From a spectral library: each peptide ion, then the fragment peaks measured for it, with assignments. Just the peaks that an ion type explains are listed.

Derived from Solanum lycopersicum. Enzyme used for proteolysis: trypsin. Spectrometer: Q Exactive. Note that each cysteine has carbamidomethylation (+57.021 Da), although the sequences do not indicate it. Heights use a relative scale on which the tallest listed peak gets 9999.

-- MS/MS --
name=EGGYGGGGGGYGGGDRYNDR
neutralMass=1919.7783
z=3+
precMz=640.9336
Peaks
136.076: 6684 <Imm-Y>
169.061: 1027 <b2-H2O>
175.119: 1990 <y1>
187.072: 288 <b2>
193.097: 1473 <internal GY-CO>
221.092: 472 <internal GY>
229.093: 244 <internal GGGG>
244.093: 753 <b3>
278.114: 243 <internal YN>
362.182: 348 <y5^2+>
389.147: 378 <b4-H2O>
446.168: 397 <b5-H2O>
476.718: 223 <y8^2+>
505.224: 536 <y9^2+>
567.249: 354 <y4>
586.757: 282 <y10^2+>
615.269: 524 <y11^2+>
643.777: 936 <y12^2+>
672.289: 1590 <y13^2+>
692.292: 246 <y14-NH3^2+>
700.800: 2461 <y14^2+>
720.307: 251 <y15-H2O^2+>
723.356: 248 <y5>
729.311: 4689 <y15^2+>
748.821: 295 <y16-H2O^2+>
749.317: 538 <y16-NH3^2+>
757.822: 9999 <y16^2+>
839.351: 737 <y17^2+>
867.867: 454 <y18^2+>
992.420: 730 <y9-NH3>
ID confidence: secure

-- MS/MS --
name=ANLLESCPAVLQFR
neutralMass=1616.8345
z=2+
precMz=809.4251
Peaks
120.081: 872 <Imm-F>
158.092: 370 <a2>
169.061: 805 <b2-NH3>
175.119: 855 <y1>
186.087: 8632 <b2>
199.181: 719 <internal LL-CO>
200.139: 343 <internal NL-CO>
227.175: 764 <internal LL>
228.134: 422 <internal NL>
243.134: 695 <internal LE>
271.176: 943 <a3>
299.171: 6630 <b3>
322.187: 672 <y2>
341.219: 375 <internal NLL>
384.261: 343 <a4>
395.229: 341 <b4-NH3>
412.256: 773 <b4>
450.246: 1039 <y3>
541.296: 499 <b5>
563.331: 2463 <y4>
662.401: 675 <y5>
733.438: 375 <y6>
813.461: 426 <y7-NH3>
830.488: 9999 <y7>
990.519: 3420 <y8>
1077.551: 8110 <y9>
1188.582: 897 <y10-H2O>
1206.593: 8881 <y10>
1319.678: 3308 <y11>
1432.767: 421 <y12>
ID confidence: secure

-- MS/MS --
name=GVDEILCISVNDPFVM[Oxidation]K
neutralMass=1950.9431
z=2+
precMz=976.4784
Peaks
120.081: 881 <Imm-F>
129.102: 2859 <a2>
147.113: 961 <y1>
157.098: 947 <b2>
245.077: 7197 <internal DE>
245.130: 745 <internal PF>
272.125: 3452 <b3>
274.121: 1251 <internal LC>
294.148: 3791 <y2>
358.162: 3217 <internal DEI>
373.175: 780 <a4>
393.216: 742 <y3>
401.168: 3640 <b4>
486.258: 2641 <a5>
514.250: 2118 <b5>
573.338: 4787 <y5-CH4SO>
627.343: 860 <b6>
637.336: 9999 <y5>
802.405: 839 <y7-CH4SO>
866.411: 1086 <y7>
988.511: 3928 <y9-CH4SO>
1052.515: 2971 <y9>
1165.593: 1028 <y10>
1261.632: 3298 <y11-CH4SO>
1325.619: 2314 <y11>
1374.712: 2558 <y12-CH4SO>
1438.713: 978 <y12>
ID confidence: secure

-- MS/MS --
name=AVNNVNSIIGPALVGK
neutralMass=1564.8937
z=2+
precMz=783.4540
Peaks
129.102: 2038 <y1-H2O>
143.118: 3210 <a2>
147.113: 2023 <y1>
171.113: 2685 <b2>
186.124: 1255 <y2-H2O>
201.098: 963 <internal NN-CO>
204.134: 3784 <y2>
214.119: 1142 <internal VN>
226.119: 951 <internal GPA>
229.093: 4509 <internal NN>
285.156: 2093 <b3>
303.203: 3484 <y3>
328.162: 2905 <internal VNN>
339.202: 1712 <internal IGPA>
382.171: 1387 <b4-NH3>
399.199: 3193 <b4>
416.285: 1321 <y4>
438.270: 2044 <internal PALVG>
481.238: 1570 <b5-NH3>
498.268: 2693 <b5>
584.376: 3039 <y6>
641.399: 9999 <y7>
754.482: 6586 <y8>
867.568: 2400 <y9>
954.597: 2937 <y10>
1051.621: 1091 <y11-NH3>
1068.640: 7367 <y11>
1167.720: 1726 <y12>
ID confidence: secure